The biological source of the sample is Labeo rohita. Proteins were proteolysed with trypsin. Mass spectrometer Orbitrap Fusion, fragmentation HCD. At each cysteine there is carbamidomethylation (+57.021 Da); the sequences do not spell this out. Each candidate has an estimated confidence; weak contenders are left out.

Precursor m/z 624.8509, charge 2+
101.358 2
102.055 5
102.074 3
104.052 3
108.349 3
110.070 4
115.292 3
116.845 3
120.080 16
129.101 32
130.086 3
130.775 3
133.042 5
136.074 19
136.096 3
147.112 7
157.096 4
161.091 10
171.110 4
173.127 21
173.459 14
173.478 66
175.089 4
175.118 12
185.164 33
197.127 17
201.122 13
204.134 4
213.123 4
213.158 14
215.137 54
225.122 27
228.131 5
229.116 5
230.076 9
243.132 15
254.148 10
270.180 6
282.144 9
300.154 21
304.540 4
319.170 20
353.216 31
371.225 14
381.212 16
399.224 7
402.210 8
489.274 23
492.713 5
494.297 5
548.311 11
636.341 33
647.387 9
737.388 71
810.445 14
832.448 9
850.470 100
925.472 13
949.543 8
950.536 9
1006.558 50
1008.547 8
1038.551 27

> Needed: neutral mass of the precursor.
Evaluating 2 × (m/z − 1.00728) gives 1247.687 Da.

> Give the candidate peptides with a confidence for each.
ELGVLTFGIGSR (confidence 99%)

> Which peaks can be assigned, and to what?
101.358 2 ?
102.055 5 a1+
102.074 3 ?
104.052 3 ?
108.349 3 ?
110.070 4 ?
115.292 3 ?
116.845 3 ?
120.080 16 Imm-F
129.101 32 internal GV-CO
130.086 3 ?
130.775 3 ?
133.042 5 ?
136.074 19 ?
136.096 3 ?
147.112 7 ?
157.096 4 internal GV
161.091 10 ?
171.110 4 internal LG
173.127 21 ?
173.459 14 ?
173.478 66 ?
175.089 4 ?
175.118 12 y1+
185.164 33 internal VL-CO
197.127 17 ?
201.122 13 ?
204.134 4 ?
213.123 4 ?
213.158 14 internal VL
215.137 54 a2+
225.122 27 b2-H2O+
228.131 5 internal GIG
229.116 5 ?
230.076 9 ?
243.132 15 b2+
254.148 10 ?
270.180 6 internal LGV
282.144 9 b3-H2O+
300.154 21 b3+
304.540 4 ?
319.170 20 y3+
353.216 31 ?
371.225 14 a4+
381.212 16 b4-H2O+
399.224 7 b4+
402.210 8 ?
489.274 23 y5+
492.713 5 ?
494.297 5 b5-H2O+
548.311 11 ?
636.341 33 y6+
647.387 9 ?
737.388 71 y7+
810.445 14 ?
832.448 9 ?
850.470 100 y8+
925.472 13 ?
949.543 8 y9+
950.536 9 ?
1006.558 50 y10+
1008.547 8 ?
1038.551 27 ?

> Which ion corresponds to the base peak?
The peak at m/z 850.470 is y8+: the last 8 residues (LTFGIGSR), charge 1+.

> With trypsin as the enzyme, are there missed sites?
No, none.